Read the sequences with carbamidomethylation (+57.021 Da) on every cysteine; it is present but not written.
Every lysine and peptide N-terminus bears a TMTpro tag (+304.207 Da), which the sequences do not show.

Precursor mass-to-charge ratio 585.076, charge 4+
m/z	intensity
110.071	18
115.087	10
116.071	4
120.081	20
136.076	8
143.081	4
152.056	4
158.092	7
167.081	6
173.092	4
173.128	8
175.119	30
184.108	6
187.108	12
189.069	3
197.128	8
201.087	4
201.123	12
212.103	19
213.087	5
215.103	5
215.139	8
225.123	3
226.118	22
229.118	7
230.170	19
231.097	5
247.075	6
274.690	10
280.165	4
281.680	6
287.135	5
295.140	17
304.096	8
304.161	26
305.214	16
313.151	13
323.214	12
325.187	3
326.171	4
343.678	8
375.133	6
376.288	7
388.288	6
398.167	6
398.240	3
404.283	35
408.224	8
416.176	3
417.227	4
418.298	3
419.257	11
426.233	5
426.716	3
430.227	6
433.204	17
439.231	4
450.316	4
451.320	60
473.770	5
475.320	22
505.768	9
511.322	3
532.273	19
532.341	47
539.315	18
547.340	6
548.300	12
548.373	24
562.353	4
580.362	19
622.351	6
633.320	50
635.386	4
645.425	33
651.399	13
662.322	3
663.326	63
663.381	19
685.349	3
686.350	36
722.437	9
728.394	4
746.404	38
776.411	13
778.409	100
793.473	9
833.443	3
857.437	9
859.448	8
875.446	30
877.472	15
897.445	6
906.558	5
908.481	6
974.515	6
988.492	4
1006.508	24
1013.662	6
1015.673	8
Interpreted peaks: 281.680 -> y2-18^2, 295.140 -> internal-PQS-18, 305.214 -> cleaved tag, 313.151 -> internal-PQS, 419.257 -> b1, 426.233 -> internal-PQSI, 451.320 -> y1, 539.315 -> internal-PQSIL, 548.300 -> b2, 562.353 -> y2-18, 580.362 -> y2, 651.399 -> y3, 663.326 -> b3, 722.437 -> y4, 776.411 -> b4, 793.473 -> y5, 859.448 -> b5-18, 906.558 -> y6, 988.492 -> b6-18, 1006.508 -> b6
Best hit: NEDITEPQSILAAAEK, probability 99%
Modified residues: only the fixed ones
Chemical formula: C89[13C]14H171N21[15N]4O35
Monoisotopic mass: 2336.2721 Da
Matched intensity: 25%
Bond coverage: 11 of 15
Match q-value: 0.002
Source protein: Glutathione S-transferase kappa 1 (GSTK1, Q9Y2Q3)
Measured neutral mass: 2336.275 Da
Stretches of unproven order: T5-E6, P7-I10
Further peaks fit a co-eluting peptide: VAGMDVELTVEER, 3+, precursor 584.64. Ions: 175.119 -> y1, 304.161 -> y2, 433.204 -> y3, 475.320 -> b2, 532.273 -> y4, 532.341 -> b3, 633.320 -> y5, 663.381 -> b4, 746.404 -> y6, 778.409 -> b5, 875.446 -> y7, 877.472 -> b6, 974.515 -> y8

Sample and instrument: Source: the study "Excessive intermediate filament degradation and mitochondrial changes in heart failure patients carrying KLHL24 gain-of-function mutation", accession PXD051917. Sample species: Homo sapiens. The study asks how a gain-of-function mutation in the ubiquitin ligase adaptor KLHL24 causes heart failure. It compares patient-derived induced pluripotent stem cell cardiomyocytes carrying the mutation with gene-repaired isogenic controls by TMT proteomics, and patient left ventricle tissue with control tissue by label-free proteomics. Protease: trypsin. The spectra come from Orbitrap Exploris 480, and fragmentation was by HCD.